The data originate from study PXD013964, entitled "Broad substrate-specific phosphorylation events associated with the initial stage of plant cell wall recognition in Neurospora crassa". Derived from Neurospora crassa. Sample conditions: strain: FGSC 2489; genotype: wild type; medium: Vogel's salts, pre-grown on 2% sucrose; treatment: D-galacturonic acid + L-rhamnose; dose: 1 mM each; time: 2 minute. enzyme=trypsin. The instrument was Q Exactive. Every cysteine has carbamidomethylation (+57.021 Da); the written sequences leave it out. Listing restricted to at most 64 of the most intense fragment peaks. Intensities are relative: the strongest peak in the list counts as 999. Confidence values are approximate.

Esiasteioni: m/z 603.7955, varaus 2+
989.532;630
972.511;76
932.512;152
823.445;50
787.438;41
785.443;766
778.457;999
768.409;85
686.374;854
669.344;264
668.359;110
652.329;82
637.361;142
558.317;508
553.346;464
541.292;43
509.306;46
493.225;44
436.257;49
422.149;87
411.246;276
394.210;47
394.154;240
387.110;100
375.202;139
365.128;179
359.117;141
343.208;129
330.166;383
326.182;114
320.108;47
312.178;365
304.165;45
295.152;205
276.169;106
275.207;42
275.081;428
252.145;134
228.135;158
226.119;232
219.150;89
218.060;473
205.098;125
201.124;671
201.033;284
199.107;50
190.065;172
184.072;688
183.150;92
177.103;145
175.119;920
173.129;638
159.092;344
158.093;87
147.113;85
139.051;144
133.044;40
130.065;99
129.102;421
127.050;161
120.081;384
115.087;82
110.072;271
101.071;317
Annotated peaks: y1 = 175.119; y2 = 312.178; y3 = 411.246; y4 = 558.317; y5 = 686.374; y6 = 785.443; y7 = 932.512; y8 = 989.532; b2 = 218.060; b3 = 275.081; b4 = 422.149; y1-NH3 = 158.093; y2-NH3 = 295.152; y4-NH3 = 541.292; y5-NH3 = 669.344; y6-NH3 = 768.409; y8-NH3 = 972.511; a2 = 190.065; a4 = 394.154; int GF-CO = 177.103; int GF = 205.098; int VQ = 228.135; int GFV = 304.165; int CGF = 365.128; int FVQ = 375.202; Q immonium = 101.071; H immonium = 110.072; F immonium = 120.081; C(cam) immonium = 133.044
ID: GCGFVQFVHR (secure, 99%)
Mods: only the fixed ones | Molecular formula: C54H79N17O13S | Monoisotopic mass: 1205.5764 Da | Precursor error: +0.0 ppm | Intensity explained: 53% | Backbone bonds with an ion: 8 of 9 | Organism: Neurospora crassa | Neutral mass: 1205.576 Da | Residues whose order the peaks leave open: G1-C2